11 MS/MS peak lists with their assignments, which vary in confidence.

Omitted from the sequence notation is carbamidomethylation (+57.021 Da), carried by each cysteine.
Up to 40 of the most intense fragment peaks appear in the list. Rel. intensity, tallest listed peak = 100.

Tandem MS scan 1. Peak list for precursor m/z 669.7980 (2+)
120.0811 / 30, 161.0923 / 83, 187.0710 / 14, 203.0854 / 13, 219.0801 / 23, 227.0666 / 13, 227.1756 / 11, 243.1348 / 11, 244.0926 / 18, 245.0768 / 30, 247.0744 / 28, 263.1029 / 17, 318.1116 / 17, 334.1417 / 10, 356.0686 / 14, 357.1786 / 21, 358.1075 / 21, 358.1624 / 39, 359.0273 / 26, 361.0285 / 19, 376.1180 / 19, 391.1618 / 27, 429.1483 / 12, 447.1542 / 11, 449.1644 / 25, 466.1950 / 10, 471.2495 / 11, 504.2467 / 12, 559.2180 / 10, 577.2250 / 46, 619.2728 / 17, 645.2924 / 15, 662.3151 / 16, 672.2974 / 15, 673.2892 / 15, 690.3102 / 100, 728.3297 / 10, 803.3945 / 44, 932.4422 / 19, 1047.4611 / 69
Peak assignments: 690.3102 b6 | 161.0923 y2 | 1047.4611 b9 | 577.2250 b5 | 803.3945 b7 | 358.1624 internal LED | 120.0811 imm. F | 245.0768 internal ED | 247.0744 internal DM | 391.1618 internal FDQ | 449.1644 b4 | 219.0801 internal DM-CO | 358.1075 internal EDM-H2O | 357.1786 internal DQL | 932.4422 b8 | 376.1180 internal EDM | 244.0926 internal DQ | 318.1116 internal DMA | 263.1029 internal DF | 662.3151 a6 | 672.2974 b6-H2O | 673.2892 b6-NH3 | 187.0710 b2 | 203.0854 internal MA | 227.0666 internal ED-H2O | 504.2467 internal FDQL | 243.1348 internal LE | 447.1542 internal EDMA | 227.1756 internal LL | 334.1417 b3 | 559.2180 b5-H2O
Call: ADFDQLLEDMAA
Posterior probability: 0.99
Molecular formula: C57H87N13O22S | Explained intensity: 86% | Measured neutral mass: 1337.581 Da

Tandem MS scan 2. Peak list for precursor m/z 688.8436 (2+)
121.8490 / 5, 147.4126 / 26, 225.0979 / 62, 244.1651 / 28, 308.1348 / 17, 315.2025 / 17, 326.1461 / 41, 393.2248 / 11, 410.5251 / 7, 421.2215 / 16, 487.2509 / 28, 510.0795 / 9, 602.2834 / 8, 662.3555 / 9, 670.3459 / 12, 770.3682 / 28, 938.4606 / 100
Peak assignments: 938.4606 y9 | 225.0979 b2 | 326.1461 b3 | 244.1651 y2 | 770.3682 y7 | 487.2509 y4 | 308.1348 b3-H2O | 421.2215 b4-H2O | 602.2834 y5
Call: SHTLPAPAN[Deamidated]NEPK
Posterior probability: 0.95
Molecular formula: C59H93N17O21 | Explained intensity: 77% | Measured neutral mass: 1375.673 Da

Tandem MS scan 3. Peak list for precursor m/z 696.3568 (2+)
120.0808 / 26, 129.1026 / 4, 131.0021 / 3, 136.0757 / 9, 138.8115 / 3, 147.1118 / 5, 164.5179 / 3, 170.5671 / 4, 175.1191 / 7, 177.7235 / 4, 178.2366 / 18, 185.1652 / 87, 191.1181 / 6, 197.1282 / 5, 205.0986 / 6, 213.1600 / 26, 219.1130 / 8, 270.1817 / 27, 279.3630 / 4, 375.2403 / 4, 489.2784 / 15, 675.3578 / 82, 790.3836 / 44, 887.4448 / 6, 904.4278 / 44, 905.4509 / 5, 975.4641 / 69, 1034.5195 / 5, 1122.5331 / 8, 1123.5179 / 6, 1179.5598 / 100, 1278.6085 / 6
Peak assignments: 1179.5598 y10 | 185.1652 a2 | 675.3578 y5 | 975.4641 y8 | 904.4278 y7 | 790.3836 y6 | 270.1817 b3 | 120.0808 imm. F | 213.1600 b2 | 489.2784 y4 | 1122.5331 y9 | 219.1130 internal FA | 175.1191 y1 | 205.0986 internal GF | 191.1181 internal FA-CO
Call: IVGFANN[Deamidated]WNSLR
Posterior probability: 0.98
Molecular formula: C63H94N18O18 | Explained intensity: 85% | Measured neutral mass: 1390.699 Da

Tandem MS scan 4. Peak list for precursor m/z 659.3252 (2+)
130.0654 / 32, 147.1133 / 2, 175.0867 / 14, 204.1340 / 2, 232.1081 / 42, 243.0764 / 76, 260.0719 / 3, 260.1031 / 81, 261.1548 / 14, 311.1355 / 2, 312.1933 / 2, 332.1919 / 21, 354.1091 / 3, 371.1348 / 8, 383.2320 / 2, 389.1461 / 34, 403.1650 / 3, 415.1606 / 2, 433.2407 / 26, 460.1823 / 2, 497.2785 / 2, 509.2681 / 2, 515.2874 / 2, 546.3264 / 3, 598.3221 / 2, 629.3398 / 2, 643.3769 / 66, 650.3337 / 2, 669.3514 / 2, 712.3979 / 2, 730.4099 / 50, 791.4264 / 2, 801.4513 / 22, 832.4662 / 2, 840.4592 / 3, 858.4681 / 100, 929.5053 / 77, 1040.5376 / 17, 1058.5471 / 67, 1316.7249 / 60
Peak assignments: 858.4681 y10 | 260.1031 b2 | 929.5053 y11 | 1058.5471 y12 | 643.3769 y7 | 730.4099 y8 | 232.1081 a2 | 389.1461 b3 | 433.2407 y5 | 801.4513 y9 | 332.1919 y4 | 1040.5376 y12-H2O | 261.1548 y3 | 371.1348 b3-H2O | 546.3264 y6 | 840.4592 y10-H2O | 460.1823 b4 | 383.2320 internal PLTA | 312.1933 internal PLT | 712.3979 y8-H2O | 204.1340 y2 | 147.1133 y1
Call: GW[Oxidation]EAGASPLTAGGK
Posterior probability: 0.75
Measured neutral mass: 1316.636 Da

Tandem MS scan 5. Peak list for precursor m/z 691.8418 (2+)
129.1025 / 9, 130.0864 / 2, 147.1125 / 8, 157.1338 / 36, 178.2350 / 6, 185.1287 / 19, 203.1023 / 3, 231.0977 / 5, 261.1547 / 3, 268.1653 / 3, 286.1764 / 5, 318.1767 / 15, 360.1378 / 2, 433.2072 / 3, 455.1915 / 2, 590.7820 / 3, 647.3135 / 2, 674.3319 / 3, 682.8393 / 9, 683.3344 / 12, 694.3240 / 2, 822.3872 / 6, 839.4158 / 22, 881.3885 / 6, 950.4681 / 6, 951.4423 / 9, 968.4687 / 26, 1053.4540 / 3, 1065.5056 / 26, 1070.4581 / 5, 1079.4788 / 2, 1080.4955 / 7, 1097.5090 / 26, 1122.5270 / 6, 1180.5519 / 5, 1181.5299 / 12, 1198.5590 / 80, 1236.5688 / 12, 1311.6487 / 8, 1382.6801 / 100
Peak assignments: 1382.6801 parent | 1198.5590 y11 | 157.1338 a2 | 1065.5056 b10 | 968.4687 y9 | 1097.5090 y10 | 839.4158 y8 | 185.1287 b2 | 318.1767 y3 | 683.3344 parent-NH3++ | 1236.5688 b12 | 1181.5299 y11-NH3 | 682.8393 parent-H2O++ | 129.1025 y1-H2O | 951.4423 y9-NH3 | 1311.6487 y12 | 147.1125 y1 | 1122.5270 b11 | 822.3872 y8-NH3 | 286.1764 b3 | 1180.5519 y11-H2O | 231.0977 internal TE | 203.1023 internal TE-CO | 590.7820 y11-H2O++ | 261.1547 y2 | 268.1653 b3-H2O | 455.1915 y4 | 130.0864 y1-NH3 | 647.3135 y12-H2O++ | 360.1378 internal TEE
Call: ALTEEGTLLDGNK plus a sodium ion in place of a proton (+21.982 Da), site not determined
Posterior probability: 0.90
Measured neutral mass: 1381.669 Da

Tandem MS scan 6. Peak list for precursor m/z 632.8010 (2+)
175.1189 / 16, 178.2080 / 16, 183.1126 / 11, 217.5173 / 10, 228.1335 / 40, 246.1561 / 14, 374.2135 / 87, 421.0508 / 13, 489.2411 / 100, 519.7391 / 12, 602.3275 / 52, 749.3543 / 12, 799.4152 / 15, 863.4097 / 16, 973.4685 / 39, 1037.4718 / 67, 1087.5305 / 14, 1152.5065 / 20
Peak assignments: 489.2411 y4 | 374.2135 y3 | 1037.4718 y9 | 602.3275 y5 | 228.1335 b2 | 973.4685 y9-CH4SO | 175.1189 y1 | 863.4097 y7 | 246.1561 y2 | 749.3543 y6
Call: INSSNM[Oxidation]LN[Deamidated]QAR
Posterior probability: 0.95
Molecular formula: C49H85N17O20S | Explained intensity: 80% | Measured neutral mass: 1263.587 Da

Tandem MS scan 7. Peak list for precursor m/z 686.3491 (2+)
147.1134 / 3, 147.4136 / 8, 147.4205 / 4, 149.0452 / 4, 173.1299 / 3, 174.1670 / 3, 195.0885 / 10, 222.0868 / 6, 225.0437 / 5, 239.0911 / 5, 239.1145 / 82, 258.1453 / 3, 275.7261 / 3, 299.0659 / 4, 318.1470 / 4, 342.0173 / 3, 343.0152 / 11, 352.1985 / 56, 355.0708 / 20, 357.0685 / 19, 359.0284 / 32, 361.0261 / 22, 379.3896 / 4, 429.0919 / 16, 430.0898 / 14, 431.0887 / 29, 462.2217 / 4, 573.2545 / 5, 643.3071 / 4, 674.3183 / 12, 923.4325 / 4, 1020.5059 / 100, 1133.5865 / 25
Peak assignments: 1020.5059 y9 | 239.1145 b2 | 352.1985 b3 | 1133.5865 y10 | 674.3183 internal PGYIQN[Deamidated] | 573.2545 y5-NH3 | 462.2217 y4 | 318.1470 internal PGY | 147.1134 y1 | 258.1453 y2-H2O
Call: THLPGYIQN[Deamidated]AEK
Posterior probability: 0.85
Molecular formula: C61H94N16O20 | Explained intensity: 56% | Measured neutral mass: 1370.684 Da

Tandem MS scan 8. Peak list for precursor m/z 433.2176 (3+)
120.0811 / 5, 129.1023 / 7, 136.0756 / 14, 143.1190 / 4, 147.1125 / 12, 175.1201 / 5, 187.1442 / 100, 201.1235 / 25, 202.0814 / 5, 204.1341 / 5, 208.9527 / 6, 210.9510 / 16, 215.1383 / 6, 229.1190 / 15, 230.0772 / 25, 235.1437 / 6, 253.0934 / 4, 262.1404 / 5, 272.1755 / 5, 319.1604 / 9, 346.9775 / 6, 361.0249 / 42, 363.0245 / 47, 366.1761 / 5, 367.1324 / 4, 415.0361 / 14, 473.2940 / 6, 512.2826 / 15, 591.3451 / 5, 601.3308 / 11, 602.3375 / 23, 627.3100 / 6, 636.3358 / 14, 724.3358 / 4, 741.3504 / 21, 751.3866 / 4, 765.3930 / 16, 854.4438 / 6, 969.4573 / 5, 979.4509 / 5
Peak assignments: 187.1442 a2 | 741.3504 y6 | 512.2826 y4 | 147.1125 y1 | 129.1023 y1-H2O | 627.3100 y5 | 854.4438 y7 | 215.1383 b2 | 262.1404 y2 | 969.4573 y8 | 366.1761 internal N[Deamidated]HL | 367.1324 internal NN[Deamidated]H
Call: TLNDLNN[Deamidated]HLDK
Posterior probability: 0.95
Molecular formula: C54H88N16O21 | Explained intensity: 36% | Measured neutral mass: 1296.631 Da

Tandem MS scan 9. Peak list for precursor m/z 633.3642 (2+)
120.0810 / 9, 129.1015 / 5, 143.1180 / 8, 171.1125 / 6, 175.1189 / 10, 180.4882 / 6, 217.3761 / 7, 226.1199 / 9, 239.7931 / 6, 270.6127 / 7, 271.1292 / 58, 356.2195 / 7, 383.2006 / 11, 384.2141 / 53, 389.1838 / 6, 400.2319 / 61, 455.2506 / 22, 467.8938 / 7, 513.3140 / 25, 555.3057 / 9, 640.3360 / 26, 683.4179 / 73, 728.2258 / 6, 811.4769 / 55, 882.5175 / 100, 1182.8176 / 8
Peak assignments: 882.5175 y8 | 683.4179 y6 | 400.2319 y3 | 271.1292 b2 | 811.4769 y7 | 384.2141 b3 | 640.3360 b6 | 513.3140 y4 | 455.2506 b4 | 383.2006 y3-NH3 | 175.1189 y1 | 226.1199 internal PQ | 143.1180 internal GL-CO | 356.2195 a3 | 171.1125 internal GL
Call: [Formyl]-ELLAQGLLPQR
Posterior probability: 0.90
Molecular formula: C56H96N16O17 | Explained intensity: 87% | Measured neutral mass: 1264.714 Da

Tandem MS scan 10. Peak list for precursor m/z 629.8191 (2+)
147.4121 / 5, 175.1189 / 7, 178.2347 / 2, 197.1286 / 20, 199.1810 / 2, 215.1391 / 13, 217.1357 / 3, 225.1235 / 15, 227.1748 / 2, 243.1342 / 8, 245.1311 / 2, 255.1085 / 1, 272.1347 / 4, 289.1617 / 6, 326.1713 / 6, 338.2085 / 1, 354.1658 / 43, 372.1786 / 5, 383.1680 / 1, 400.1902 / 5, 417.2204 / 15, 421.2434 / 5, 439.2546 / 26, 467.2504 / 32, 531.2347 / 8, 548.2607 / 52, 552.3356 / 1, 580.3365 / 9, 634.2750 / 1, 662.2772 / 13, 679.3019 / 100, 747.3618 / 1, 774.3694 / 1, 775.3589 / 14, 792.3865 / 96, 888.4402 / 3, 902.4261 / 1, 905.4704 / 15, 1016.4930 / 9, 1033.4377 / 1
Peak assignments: 679.3019 y5 | 792.3865 y6 | 548.2607 y4 | 354.1658 b3 | 467.2504 b4 | 439.2546 a4 | 905.4704 y7 | 225.1235 b2-H2O | 417.2204 y3 | 775.3589 y6-NH3 | 215.1391 a2 | 662.2772 y5-NH3 | 580.3365 b5 | 1016.4930 y8 | 243.1342 b2 | 531.2347 y4-NH3 | 175.1189 y1 | 289.1617 y2 | 326.1713 a3 | 400.1902 y3-NH3 | 272.1347 y2-NH3 | 888.4402 y7-NH3 | 217.1357 internal LM-CO | 199.1810 internal IL-CO | 245.1311 internal LM | 227.1748 internal IL | 338.2085 internal LE[Dehydrated]I | 552.3356 a5
Call: ELE[Dehydrated]ILMMQNR
Posterior probability: 0.90
Molecular formula: C53H91N15O16S2 | Explained intensity: 92% | Measured neutral mass: 1257.624 Da

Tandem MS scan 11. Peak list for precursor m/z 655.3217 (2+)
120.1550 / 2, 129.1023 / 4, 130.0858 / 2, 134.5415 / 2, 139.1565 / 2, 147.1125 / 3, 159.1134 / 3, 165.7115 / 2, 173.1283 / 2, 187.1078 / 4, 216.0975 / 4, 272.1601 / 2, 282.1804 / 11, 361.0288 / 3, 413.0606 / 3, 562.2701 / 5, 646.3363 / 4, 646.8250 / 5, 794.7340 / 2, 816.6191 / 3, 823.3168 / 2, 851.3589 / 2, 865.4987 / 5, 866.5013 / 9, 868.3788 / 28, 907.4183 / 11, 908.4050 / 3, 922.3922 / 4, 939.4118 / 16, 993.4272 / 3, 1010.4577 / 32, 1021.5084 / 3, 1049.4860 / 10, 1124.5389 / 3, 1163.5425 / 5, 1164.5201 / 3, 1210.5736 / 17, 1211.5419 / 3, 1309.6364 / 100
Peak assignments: 1309.6364 parent | 1010.4577 y11 | 868.3788 y9 | 1210.5736 y13 | 939.4118 y10 | 907.4183 b10 | 282.1804 b3-H2O | 1049.4860 b12 | 1163.5425 b13 | 562.2701 y12++ | 187.1078 b2 | 129.1023 y1-H2O | 922.3922 y10-NH3 | 993.4272 y11-NH3 | 147.1125 y1 | 159.1134 a2 | 851.3589 y9-NH3 | 272.1601 internal SLA | 130.0858 y1-NH3
Call: VSLAAGEAADAANK and a sodium ion in place of a proton (+21.982 Da), position not fixed by the fragments
Posterior probability: 0.90
Measured neutral mass: 1308.629 Da

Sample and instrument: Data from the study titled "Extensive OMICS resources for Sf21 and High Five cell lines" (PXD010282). Species in the dataset: Spodoptera frugiperda and Trichoplusia ni. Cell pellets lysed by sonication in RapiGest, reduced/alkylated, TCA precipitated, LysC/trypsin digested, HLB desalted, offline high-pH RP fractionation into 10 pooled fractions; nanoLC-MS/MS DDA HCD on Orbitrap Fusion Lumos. Proteins were cut into peptides with trypsin. Processing: isotope clusters collapsed and converted to charge 1; other peaks left as measured.